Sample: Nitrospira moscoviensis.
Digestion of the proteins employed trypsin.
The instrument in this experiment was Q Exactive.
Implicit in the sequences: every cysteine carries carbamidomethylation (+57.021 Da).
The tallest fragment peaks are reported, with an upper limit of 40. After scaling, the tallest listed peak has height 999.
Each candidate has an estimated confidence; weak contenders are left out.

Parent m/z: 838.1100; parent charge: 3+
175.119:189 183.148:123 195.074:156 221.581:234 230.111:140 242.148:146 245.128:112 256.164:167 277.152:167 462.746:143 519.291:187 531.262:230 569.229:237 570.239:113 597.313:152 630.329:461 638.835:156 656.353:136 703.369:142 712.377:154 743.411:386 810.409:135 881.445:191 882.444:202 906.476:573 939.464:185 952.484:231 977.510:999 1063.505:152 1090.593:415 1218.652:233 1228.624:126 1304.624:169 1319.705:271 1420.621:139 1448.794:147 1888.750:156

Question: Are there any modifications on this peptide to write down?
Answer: Yes, it is modified: cyclisation to pyroglutamate on the N-terminus.

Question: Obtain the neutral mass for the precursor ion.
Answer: 2511.308 Da, obtained as 3 × (m/z − 1.00728).

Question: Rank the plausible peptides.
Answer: [Gln->pyro-Glu]-QRADDKLAALQTQLAYLVNQNR [99%]

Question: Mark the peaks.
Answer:
y1	175.12
internal-QT	230.11
internal-LQ	242.15
internal-LAA	256.16
internal-YL	277.15
y4	531.26
b5	569.23
b11^2	597.31
y5	630.33
b12-H2O^2	638.84
y6	743.41
b7	810.41
b8	881.45
b8 iso1	882.44
y7	906.48
b9	952.48
y8	977.51
y9	1090.59
y10	1218.65
y11	1319.71